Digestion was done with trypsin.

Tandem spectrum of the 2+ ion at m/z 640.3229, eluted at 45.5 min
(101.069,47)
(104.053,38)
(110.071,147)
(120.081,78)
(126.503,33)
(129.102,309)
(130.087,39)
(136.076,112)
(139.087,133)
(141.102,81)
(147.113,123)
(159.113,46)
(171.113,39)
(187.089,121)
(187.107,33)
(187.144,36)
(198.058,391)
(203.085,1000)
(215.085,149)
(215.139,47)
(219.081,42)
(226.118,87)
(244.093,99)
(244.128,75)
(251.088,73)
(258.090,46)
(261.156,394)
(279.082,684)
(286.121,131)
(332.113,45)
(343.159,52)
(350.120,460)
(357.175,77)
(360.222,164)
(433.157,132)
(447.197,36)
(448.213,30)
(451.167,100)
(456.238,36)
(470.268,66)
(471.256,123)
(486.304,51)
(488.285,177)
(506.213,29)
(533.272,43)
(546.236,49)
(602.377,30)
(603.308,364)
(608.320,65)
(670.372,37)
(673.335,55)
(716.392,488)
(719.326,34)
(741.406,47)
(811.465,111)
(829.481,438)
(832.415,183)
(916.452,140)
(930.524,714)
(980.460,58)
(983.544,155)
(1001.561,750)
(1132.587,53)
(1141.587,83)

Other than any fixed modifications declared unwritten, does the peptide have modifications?
Reportable modification: yes; oxidation on M1.

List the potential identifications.
M[Oxidation]MATLLDQVNK - 90%; MM[Oxidation]ATLLDQVNK - 10%

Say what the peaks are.
101.069 = immonium Q | 104.053 = immonium M | 129.102 = y1-H2O | 130.087 = y1-NH3 | 147.113 = y1 | 187.144 = internal TL-CO | 203.085 = internal MA | 215.085 = b2-CH4SO | 215.139 = internal TL | 244.093 = internal DQ | 244.128 = y2-NH3 | 251.088 = a2 | 261.156 = y2 | 279.082 = b2 | 286.121 = b3-CH4SO | 332.113 = b3-H2O | 343.159 = internal DQV | 350.120 = b3 | 357.175 = internal LDQ | 360.222 = y3 | 433.157 = b4-H2O | 451.167 = b4 | 470.268 = y4-H2O | 471.256 = y4-NH3 | 488.285 = y4 | 546.236 = b5-H2O | 603.308 = y5 | 608.320 = parent-CH4SO++ | 716.392 = y6 | 811.465 = y7-H2O | 829.481 = y7 | 930.524 = y8 | 983.544 = y9-H2O | 1001.561 = y9

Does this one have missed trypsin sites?
None present.

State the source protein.
Hsp90 chaperone protein kinase-targeting subunit (SMACR_01906, A0A8S8ZTC9), residues 127 to 137.